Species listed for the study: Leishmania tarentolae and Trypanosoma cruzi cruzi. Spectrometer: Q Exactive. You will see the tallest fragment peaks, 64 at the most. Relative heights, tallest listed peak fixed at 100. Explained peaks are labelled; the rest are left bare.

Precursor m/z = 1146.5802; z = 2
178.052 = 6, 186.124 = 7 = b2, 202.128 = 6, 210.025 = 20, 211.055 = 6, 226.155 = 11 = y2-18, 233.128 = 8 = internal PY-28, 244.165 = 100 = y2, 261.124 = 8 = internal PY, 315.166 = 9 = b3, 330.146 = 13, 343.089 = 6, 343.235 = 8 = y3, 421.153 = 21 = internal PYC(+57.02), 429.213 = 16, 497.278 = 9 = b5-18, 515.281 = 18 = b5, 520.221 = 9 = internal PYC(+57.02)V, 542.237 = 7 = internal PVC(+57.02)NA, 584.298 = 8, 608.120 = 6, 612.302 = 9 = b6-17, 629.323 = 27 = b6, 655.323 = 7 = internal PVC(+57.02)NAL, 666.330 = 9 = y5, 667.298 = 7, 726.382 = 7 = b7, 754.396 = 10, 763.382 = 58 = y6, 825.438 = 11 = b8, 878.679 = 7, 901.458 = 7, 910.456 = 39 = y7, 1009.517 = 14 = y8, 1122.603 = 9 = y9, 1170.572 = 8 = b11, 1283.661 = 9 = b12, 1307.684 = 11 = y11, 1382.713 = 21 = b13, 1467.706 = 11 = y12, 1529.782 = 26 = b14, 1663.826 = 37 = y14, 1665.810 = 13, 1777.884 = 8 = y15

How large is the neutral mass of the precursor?
M = (m/z − 1.00728) × 2 = 2291.146 Da.

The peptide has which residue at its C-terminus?
That is lysine (K).

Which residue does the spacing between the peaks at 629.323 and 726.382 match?
A gap of 97.059 fits proline (P), residue mass 97.053.

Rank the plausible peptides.
GKESLNPVC(+57.02)NALVFPYC(+57.02)VPK (99%)

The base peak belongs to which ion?
The signal at m/z 244.165 corresponds to y2, namely the last 2 residues (PK), charge 1+.

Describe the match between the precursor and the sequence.
The calculated value is m/z 1146.5794, and the resulting error is +0.7 ppm.

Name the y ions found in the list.
y2, y3, y5, y6, y7, y8, y9, y11, y12, y14 and y15.

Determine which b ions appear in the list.
b2, b3, b5, b6, b7, b8, b11, b12, b13 and b14.